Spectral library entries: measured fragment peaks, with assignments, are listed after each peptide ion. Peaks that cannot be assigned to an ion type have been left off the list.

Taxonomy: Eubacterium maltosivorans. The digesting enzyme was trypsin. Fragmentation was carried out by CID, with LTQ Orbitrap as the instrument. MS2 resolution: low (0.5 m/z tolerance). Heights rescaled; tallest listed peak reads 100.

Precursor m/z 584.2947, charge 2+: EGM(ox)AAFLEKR
[303.2, 10%] y2 | [458.2, 6%] b5-H2O | [545.5, 5%] y4 | [575.5, 100%] precursor-H2O²⁺ | [692.4, 6%] y5 | [763.5, 6%] y6
How sure: very strong

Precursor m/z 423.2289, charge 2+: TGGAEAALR
[159.0, 8%] b2 | [175.1, 5%] y1 | [216.2, 10%] b3 | [287.1, 5%] b4 | [288.3, 9%] y2 | [359.3, 6%] y3 | [398.3, 6%] b5-H2O | [414.2, 100%] precursor-H2O²⁺ |
[430.5, 14%] y4 | [559.4, 32%] y5 | [630.6, 10%] y6 | [687.4, 24%] y7 | [688.3, 11%] y7+i
How sure: very strong

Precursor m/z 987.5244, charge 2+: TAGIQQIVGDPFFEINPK
[358.3, 18%] y3 | [581.1, 5%] b6-H2O | [599.2, 7%] b6 | [684.4, 6%] a7 | [694.3, 19%] b7-H2O | [695.4, 10%] b7-H2O+i | [712.4, 22%] b7 | [747.2, 8%] y6 |
[793.3, 18%] b8-H2O | [811.2, 43%] b8 | [812.4, 11%] b8+i | [816.6, 8%] y14²⁺ | [850.4, 12%] b9-H2O | [851.5, 7%] b9-H2O+i | [868.4, 16%] b9 | [937.0, 5%] y17²⁺ |
[1106.4, 28%] y9 | [1163.5, 100%] y10 | [1164.5, 51%] y10+i | [1245.4, 14%] y11-NH3 | [1262.4, 75%] y11 | [1374.3, 9%] b13 | [1375.5, 37%] y12 | [1376.7, 12%] y12+i |
[1503.6, 27%] y13 or b14 | [1616.6, 20%] b15 | [1617.7, 7%] b15+i
How sure: very strong

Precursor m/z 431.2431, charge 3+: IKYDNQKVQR
[242.1, 2%] b2 | [303.2, 2%] y2 | [382.0, 13%] b6²⁺ | [386.9, 13%] y6²⁺ | [402.2, 4%] y3 | [526.0, 100%] y8²⁺ | [590.1, 21%] y9²⁺
How sure: very strong